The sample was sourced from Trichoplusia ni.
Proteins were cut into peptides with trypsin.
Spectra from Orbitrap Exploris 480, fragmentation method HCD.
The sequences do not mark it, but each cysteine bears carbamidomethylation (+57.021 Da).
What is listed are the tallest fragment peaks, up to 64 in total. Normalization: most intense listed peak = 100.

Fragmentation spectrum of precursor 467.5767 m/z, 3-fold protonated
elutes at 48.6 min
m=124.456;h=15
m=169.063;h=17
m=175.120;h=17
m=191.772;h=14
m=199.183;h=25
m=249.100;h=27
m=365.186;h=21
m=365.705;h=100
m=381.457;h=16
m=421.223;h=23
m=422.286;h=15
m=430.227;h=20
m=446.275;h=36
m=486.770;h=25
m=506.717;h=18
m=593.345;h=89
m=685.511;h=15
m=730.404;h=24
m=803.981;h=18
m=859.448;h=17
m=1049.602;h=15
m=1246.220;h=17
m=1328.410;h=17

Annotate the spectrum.
- y1 +R, 175.120
- y4 +ASL, 446.275
- y5 +F, 593.345
- y6 +H, 730.404
- y6²⁺, 365.705
- y7 +E, 859.448
- y7²⁺, 430.227
- y8²⁺ +L, 486.770
- y7-H2O²⁺, 421.223
- b2-H2O, 169.063

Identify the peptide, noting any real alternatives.
EGELLEHFASLR
Est. probability: 99%

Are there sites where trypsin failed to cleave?
Zero missed sites.